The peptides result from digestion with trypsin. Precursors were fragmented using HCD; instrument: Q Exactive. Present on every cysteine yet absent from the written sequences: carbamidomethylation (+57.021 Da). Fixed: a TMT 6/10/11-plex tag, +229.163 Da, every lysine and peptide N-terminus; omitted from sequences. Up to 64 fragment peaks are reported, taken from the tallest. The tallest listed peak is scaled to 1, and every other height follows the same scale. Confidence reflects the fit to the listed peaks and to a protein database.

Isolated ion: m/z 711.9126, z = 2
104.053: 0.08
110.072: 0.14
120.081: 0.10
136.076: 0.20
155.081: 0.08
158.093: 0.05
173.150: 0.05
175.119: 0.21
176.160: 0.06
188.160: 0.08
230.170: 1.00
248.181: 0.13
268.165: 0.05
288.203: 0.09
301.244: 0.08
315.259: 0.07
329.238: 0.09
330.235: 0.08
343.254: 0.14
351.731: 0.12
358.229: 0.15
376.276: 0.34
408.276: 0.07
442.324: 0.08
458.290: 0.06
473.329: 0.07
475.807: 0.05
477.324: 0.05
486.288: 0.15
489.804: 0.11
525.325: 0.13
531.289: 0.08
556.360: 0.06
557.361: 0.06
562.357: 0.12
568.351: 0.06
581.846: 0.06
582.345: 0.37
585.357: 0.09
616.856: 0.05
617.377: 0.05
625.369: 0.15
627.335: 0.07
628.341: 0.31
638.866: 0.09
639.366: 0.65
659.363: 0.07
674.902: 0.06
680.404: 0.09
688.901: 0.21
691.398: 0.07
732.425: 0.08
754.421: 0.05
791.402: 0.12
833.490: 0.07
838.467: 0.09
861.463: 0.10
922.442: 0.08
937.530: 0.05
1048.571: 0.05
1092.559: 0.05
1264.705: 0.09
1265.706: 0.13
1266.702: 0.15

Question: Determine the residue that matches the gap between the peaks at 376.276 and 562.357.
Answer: The match is tryptophan (W): gap 186.081, residue mass 186.079.

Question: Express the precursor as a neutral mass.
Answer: 1421.811 Da; that is (m/z − 1.00728) times 2.

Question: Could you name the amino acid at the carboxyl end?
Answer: Lysine (K)

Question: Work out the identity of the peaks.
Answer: 120.081 (imm(F)) | 230.170 (intact tag) | 330.235 (a1) | 358.229 (b1) | 376.276 (y1) | 458.290 (a2) | 486.288 (b2) | 557.361 (a3) | 562.357 (y2) | 585.357 (b3) | 691.398 (y3) | 732.425 (b4) | 838.467 (y4) | 861.463 (b5) | 937.530 (y5) | 1048.571 (y6-NH3)

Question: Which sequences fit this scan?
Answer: {"QQVFEWK": "confident"}